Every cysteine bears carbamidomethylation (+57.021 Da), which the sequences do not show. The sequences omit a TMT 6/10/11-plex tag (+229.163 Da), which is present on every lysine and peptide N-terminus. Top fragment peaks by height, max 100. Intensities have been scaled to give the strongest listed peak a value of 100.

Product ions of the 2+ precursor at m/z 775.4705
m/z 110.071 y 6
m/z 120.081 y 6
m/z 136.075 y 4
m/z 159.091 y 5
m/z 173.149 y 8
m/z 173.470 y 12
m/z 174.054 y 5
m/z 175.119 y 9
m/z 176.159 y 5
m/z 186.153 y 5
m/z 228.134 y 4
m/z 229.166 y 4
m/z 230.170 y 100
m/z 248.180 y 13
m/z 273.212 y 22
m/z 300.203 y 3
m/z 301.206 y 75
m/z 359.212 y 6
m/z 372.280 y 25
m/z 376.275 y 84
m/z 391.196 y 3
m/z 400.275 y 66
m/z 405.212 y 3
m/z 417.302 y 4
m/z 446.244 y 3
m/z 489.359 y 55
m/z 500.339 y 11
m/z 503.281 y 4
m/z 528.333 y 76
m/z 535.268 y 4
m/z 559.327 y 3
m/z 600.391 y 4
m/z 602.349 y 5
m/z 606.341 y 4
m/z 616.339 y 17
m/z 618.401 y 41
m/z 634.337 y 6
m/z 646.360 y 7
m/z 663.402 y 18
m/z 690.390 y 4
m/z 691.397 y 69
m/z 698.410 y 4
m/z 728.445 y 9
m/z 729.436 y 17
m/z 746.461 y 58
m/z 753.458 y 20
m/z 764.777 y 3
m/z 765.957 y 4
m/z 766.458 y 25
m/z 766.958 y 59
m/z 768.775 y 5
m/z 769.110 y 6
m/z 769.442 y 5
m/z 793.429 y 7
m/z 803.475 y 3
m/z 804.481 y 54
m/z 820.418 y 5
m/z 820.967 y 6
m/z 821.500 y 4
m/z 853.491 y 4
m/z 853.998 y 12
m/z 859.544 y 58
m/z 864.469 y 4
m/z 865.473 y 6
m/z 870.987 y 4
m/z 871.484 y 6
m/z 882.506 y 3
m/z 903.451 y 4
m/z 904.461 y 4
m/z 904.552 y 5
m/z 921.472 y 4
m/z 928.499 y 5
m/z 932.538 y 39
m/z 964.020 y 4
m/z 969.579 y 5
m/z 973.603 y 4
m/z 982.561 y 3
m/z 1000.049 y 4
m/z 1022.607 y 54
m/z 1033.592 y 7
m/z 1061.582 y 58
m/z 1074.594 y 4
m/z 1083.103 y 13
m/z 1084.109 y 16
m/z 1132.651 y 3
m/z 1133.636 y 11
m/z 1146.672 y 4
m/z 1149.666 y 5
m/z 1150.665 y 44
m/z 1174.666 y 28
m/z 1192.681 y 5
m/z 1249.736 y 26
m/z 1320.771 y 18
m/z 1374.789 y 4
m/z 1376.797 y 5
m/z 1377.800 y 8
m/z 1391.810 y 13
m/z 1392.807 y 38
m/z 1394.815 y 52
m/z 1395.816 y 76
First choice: AVQYLQEIK - confident
Mods: only the fixed ones | Chemical formula: C66[13C]8H122N14[15N]2O19 | Monoisotopic mass: 1548.9281 Da | Matched intensity: 69% | Bonds covered: 8 of 8 | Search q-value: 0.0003 | Precursor neutral mass: 1548.926 Da | Order not fixed by the main ion series: none
Fragment matches:
- 136.08: imm Y
- 228.13: VQ internal
- 230.17: intact tag
- 273.21: a1
- 301.21: b1
- 372.28: a2
- 376.28: y1
- 391.20: VQY internal
- 400.28: b2
- 405.21: QYL internal
- 489.36: y2
- 500.34: a3
- 528.33: b3
- 600.39: y3-H2O
- 618.40: y3
- 663.40: a4
- 691.40: b4
- 728.45: y4-H2O
- 729.44: y4-NH3
- 746.46: y4
- 766.46: precursor-H2O(2+)
- 766.96: precursor-NH3(2+)
- 804.48: b5
- 859.54: y5
- 932.54: b6
- 1022.61: y6
- 1033.59: a7
- 1061.58: b7
- 1132.65: y7-H2O
- 1133.64: y7-NH3
- 1146.67: a8
- 1150.67: y7
- 1174.67: b8
- 1249.74: y8

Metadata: The sample comes from Thermochaetoides thermophila. Conditions of this sample: strain: CGMCC 3.17990; material: mycelium; medium: CCM medium; time: 3 days growth; temperature: 30, 50 and 55 °C mixed in one TMT set; fraction: 11. The protease here was trypsin. MS instrument: Q Exactive Plus | fragmentation: HCD.